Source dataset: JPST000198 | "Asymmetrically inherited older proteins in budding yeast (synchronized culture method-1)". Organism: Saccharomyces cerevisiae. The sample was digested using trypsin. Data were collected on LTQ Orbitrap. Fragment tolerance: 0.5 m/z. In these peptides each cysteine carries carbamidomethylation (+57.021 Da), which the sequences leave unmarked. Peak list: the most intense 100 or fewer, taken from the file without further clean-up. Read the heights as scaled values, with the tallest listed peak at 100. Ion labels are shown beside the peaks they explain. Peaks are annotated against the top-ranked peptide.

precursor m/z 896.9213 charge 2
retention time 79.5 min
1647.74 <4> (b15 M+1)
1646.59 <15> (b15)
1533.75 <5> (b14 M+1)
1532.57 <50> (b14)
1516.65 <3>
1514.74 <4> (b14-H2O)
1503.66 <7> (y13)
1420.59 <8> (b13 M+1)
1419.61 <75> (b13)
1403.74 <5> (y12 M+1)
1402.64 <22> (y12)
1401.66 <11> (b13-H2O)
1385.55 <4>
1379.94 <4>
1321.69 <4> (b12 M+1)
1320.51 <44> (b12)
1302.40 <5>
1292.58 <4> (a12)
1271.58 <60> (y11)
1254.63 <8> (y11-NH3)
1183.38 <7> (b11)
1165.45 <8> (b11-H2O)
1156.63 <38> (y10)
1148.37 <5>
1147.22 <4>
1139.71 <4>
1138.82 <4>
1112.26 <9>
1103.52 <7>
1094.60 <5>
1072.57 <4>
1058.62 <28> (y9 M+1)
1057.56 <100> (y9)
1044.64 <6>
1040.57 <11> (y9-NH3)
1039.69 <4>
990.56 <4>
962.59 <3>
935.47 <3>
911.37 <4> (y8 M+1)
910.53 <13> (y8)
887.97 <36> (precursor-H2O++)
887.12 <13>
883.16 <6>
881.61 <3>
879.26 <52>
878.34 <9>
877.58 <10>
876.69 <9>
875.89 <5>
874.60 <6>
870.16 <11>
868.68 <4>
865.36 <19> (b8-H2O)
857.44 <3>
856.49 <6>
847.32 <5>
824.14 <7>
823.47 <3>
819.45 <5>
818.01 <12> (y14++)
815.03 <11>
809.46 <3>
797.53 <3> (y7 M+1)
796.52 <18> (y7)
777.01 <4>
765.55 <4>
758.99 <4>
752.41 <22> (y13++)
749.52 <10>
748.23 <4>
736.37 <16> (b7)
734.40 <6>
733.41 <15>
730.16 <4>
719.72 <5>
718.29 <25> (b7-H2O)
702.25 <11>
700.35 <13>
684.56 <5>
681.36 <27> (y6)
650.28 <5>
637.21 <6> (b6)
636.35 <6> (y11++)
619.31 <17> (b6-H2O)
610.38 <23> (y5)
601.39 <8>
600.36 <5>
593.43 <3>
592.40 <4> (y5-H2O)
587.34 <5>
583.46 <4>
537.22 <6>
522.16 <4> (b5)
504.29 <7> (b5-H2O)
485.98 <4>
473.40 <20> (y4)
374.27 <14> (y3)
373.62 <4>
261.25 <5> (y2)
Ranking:
1) GTMTMDVFNDAHVLNK [99%]
Mods: none; Elemental formula: C76H121N21O25S2; Calculated mass: 1791.8284 Da; Error: -0.2 ppm; Bond coverage: 14 of 15; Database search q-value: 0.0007; From protein: 26S proteasome regulatory subunit RPN1 (RPN1, P38764); Taxon: Saccharomyces cerevisiae; Neutral mass: 1791.828 Da; Order not fixed by the main ion series: G1-T2